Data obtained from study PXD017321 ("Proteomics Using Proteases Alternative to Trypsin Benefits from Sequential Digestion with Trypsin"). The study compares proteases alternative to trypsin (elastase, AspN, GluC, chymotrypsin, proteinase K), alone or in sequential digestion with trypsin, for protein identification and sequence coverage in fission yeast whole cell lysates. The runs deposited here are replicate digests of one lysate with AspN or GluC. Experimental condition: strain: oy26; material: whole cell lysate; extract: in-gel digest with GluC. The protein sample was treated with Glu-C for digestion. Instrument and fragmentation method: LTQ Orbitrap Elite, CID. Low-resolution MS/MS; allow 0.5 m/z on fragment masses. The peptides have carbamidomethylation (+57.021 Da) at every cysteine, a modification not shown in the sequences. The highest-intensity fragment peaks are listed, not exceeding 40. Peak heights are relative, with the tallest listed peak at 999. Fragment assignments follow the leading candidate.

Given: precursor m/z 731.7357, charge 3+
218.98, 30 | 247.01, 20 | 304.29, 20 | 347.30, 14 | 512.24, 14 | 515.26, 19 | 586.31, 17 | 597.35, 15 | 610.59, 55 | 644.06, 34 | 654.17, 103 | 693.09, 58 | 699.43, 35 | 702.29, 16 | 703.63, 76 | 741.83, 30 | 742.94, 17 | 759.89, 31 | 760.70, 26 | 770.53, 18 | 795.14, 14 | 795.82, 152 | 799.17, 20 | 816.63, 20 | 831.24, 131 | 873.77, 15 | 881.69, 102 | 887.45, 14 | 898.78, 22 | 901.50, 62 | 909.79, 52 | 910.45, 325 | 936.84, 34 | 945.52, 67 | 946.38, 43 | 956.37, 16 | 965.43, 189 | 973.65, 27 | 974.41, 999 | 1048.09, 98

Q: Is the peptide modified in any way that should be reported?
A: No modifications to list.

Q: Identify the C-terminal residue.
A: Glutamate, E.

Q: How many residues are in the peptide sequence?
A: 22 amino acid residues.

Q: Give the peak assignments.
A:
610.59 y11^2
654.17 y12^2 +S
703.63 y13^2 +V
759.89 y14^2 +L
795.82 y15^2 +A
831.24 y16^2 +A
881.69 y17^2 +T
910.45 y18^2 +G
945.52 y19^2 +A
247.01 b2 +VF
304.29 b3 +G
741.83 b16^2
799.17 b17^2 +N
965.43 y20-18^2 or y20-17^2
974.41 y20^2 or b11

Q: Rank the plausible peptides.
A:
#1 VFGAGTAALVSPVKAINYKGTE (prob. 0.99)